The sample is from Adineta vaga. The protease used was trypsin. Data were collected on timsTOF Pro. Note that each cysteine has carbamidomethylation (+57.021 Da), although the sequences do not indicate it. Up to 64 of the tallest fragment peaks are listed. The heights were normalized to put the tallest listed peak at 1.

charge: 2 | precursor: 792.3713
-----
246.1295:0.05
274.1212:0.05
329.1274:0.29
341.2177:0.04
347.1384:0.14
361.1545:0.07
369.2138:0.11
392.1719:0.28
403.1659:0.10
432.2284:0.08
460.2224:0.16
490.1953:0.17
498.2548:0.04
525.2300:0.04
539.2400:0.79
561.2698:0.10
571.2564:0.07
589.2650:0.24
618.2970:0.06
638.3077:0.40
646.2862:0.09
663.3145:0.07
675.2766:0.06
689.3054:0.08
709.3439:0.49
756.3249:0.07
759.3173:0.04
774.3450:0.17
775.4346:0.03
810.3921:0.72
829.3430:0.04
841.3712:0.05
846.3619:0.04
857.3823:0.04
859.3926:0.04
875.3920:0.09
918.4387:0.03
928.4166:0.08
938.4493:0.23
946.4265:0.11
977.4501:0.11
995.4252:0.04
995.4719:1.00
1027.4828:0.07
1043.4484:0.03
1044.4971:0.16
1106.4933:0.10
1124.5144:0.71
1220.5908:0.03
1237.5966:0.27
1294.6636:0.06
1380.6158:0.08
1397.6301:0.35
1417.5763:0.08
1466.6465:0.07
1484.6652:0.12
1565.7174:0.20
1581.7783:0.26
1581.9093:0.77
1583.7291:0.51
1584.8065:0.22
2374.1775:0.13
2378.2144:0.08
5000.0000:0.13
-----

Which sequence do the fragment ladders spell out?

The precursor's neutral mass is 1582.728 Da, given m/z 792.3713 and charge 2+.

y series | from C-terminus | start H2O + H+ (19.018):
y(n) 392.1719: +373.1541 = an open gap
y(n) 539.2400: +147.0681 = F
y(n) 638.3077: +99.0677 = V
y(n) 709.3439: +71.0362 = A
y(n) 810.3921: +101.0482 = T
y(n) 938.4493: +128.0572 = Q
y(n) 995.4719: +57.0226 = G
y(n) 1124.5144: +129.0425 = E
y(n) 1237.5966: +113.0822 = L/I
y(n) 1397.6301: +160.0335 = C(+57.02)
y(n) 1484.6652: +87.0351 = S
Remaining mass between the last y ion and MH+: 99.07 = V

b series, N-terminal residue first, counted from a proton (1.007):
b(n) 347.1384: +346.1311 = an open gap
b(n) 460.2224: +113.0840 = L/I
b(n) 589.2650: +129.0426 = E
b(n) 646.2862: +57.0212 = G
b(n) 774.3450: +128.0588 = Q
b(n) 875.3920: +101.0470 = T
b(n) 946.4265: +71.0345 = A

Together the steps give VSCLEGQTAVF(373.1541 Da), with each open stretch written as its mass. Read L as L or I.

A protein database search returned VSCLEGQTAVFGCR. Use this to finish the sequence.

373.1541 = GC(+57.02)R (calculated 373.153)
Whole peptide: calculated 1582.723 Da, measured 1582.728.

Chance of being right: 0.99
Ion assignments: 274.1212 int(CL); 329.1274 b3-H2O; 347.1384 b3; 361.1545 int(SCL); 392.1719 y3; 403.1659 int(CLE); 432.2284 a4; 460.2224 b4; 490.1953 int(SCLE); 539.2400 y4; 561.2698 a5; 571.2564 b5-H2O; 589.2650 b5; 638.3077 y5; 646.2862 b6; 709.3439 y6; 774.3450 b7; 810.3921 y7; 857.3823 b8-H2O; 875.3920 b8; 918.4387 a9; 928.4166 b9-H2O; 938.4493 y8; 946.4265 b9; 995.4719 y9; 1027.4828 b10-H2O; 1124.5144 y10; 1237.5966 y11; 1397.6301 y12; 1466.6465 y13-H2O; 1484.6652 y13; 1583.7291 precursor